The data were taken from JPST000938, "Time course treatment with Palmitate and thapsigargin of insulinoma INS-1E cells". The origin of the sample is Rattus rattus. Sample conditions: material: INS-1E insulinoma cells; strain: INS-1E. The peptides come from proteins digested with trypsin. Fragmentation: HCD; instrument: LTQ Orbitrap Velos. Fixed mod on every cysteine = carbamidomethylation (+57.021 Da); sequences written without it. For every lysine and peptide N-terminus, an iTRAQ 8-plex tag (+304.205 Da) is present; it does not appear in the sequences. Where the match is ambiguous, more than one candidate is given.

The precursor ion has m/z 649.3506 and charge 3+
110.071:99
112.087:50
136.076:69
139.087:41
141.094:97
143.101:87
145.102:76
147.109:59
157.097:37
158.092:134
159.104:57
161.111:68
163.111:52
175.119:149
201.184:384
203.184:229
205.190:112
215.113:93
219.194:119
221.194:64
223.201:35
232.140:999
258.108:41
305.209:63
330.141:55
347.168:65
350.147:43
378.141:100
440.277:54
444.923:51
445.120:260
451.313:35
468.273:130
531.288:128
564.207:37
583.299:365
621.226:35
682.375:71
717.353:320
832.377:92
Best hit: YDVKDGEAIDGR (almost certain)
Mods: only the fixed ones
Chemical formula: C70[13C]14H136N22[15N]2O28
Calculated mass: 1945.0366 Da
Matched intensity: 57%
Measured neutral mass: 1945.030 Da
Marked peaks: 112.087 -> imm. R-NH3, 136.076 -> imm. Y, 158.092 -> y1-NH3, 175.119 -> y1, 215.113 -> y2-NH3, 232.140 -> y2, 258.108 -> internal-GEA, 305.209 -> cleaved tag, 330.141 -> y3-NH3, 347.168 -> y3, 440.277 -> a1, 468.273 -> b1, 531.288 -> y5, 583.299 -> b2, 682.375 -> b3, 717.353 -> y7, 832.377 -> y8